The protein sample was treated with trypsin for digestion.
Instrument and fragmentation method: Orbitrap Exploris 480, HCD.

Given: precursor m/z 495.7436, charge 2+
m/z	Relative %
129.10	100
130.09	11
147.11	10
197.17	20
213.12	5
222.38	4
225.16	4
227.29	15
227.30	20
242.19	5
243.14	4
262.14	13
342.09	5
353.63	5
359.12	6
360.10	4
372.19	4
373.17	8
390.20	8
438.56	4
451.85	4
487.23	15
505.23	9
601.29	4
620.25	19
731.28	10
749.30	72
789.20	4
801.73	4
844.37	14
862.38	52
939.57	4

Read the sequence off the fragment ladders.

The precursor ion (m/z 495.7436, charge 2+) has a neutral mass of 989.473 Da.

y-ion ladder, read starting at the C-terminus, from H2O plus a proton (19.018):
y1 147.11: +128.09 = K
y2 262.14: +115.03 = D
y3 390.20: +128.06 = Q
y4 505.23: +115.03 = D
y5 620.25: +115.02 = D
y6 749.30: +129.05 = E
y7 862.38: +113.08 = L/I
The gap from the last y ion to the whole peptide (MH+) is 128.10, which corresponds to K

From the N-terminus, the b series, with one proton (1.007) as its origin:
b2 242.19: +241.18 = a gap (could be K + L/I, in either order)
b? 601.29: +359.10 = a gap (residues unknown)
b? 844.37: +243.08 = a gap (could be D + Q, or E + N, in either order)
Step from the last b ion to MH+ less water: 128.10 = K

Spectrum assigned to KIEDDQDK (calc. 989.467 Da). Caveat: nothing in these steps tells L from I.

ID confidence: 90%
Peak labels: 129.10 -> y1-H2O | 130.09 -> y1-NH3 | 147.11 -> y1 | 225.16 -> b2-NH3 | 242.19 -> b2 | 243.14 -> internal IE | 262.14 -> y2 | 342.09 -> internal EDD-H2O | 359.12 -> internal DDQ | 360.10 -> internal EDD | 372.19 -> y3-H2O | 373.17 -> y3-NH3 | 390.20 -> y3 | 487.23 -> precursor-NH3²⁺ | 505.23 -> y4 | 601.29 -> b5 | 620.25 -> y5 | 731.28 -> y6-H2O | 749.30 -> y6 | 844.37 -> b7 | 862.38 -> y7